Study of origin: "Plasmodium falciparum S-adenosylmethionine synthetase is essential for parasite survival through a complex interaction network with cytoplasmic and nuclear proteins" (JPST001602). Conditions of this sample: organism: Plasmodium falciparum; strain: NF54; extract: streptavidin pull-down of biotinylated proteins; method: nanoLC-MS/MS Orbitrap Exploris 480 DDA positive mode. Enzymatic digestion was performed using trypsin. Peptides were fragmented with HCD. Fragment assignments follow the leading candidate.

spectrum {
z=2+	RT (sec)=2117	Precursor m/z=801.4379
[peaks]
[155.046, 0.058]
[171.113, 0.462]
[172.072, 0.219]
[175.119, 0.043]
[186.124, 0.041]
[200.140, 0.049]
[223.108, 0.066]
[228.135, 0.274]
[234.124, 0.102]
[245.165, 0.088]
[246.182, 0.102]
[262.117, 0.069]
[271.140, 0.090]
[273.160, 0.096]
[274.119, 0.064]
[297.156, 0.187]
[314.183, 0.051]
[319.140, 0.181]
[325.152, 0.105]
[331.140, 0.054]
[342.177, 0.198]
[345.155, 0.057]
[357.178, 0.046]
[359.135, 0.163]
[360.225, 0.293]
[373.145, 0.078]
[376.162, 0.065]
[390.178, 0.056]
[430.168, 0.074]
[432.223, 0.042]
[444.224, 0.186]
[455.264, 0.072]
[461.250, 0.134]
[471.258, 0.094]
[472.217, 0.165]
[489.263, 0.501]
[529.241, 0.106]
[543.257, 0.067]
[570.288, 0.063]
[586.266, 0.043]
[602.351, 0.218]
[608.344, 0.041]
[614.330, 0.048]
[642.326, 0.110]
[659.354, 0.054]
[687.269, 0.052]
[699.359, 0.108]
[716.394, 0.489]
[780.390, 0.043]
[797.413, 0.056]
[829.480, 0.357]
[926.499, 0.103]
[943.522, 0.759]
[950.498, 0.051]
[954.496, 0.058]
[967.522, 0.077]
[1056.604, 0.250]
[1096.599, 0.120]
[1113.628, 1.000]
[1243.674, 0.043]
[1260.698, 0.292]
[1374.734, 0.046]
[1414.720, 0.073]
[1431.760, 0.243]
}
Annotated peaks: 246.182: y2 +VK, 360.225: y3 +N, 489.263: y4 +E, 602.351: y5 +I, 716.394: y6 +N, 829.480: y7 +L, 943.522: y8 +N, 1056.604: y9 +L, 1113.628: y10 +G, 1260.698: y11 +F, 1374.734: y12 +N, 1431.760: y13 +G, 171.113: b2 +AV, 228.135: b3 +G, 342.177: b4 +N, 659.354: b7 +FGL, 471.258: y4-H2O, 926.499: y8-NH3, 1243.674: y11-NH3, 325.152: b4-NH3, 472.217: b5-NH3, 529.241: b6-NH3, 642.326: b7-NH3, 200.140: a3, 314.183: a4, 172.072: internal GN, 234.124: internal NF-CO, 262.117: internal NF, 271.140: internal VGN, 319.140: internal GNF, 357.178: internal NIE, 376.162: internal GNFG, 432.223: internal NFGL, 455.264: internal LNLN
Assignment: AVGNFGLNLNIENVK
Confidence: 99%
Competing matches: nothing close
Mods: none | Formula: C71H116N20O22 | Monoisotopic mass: 1600.8573 Da | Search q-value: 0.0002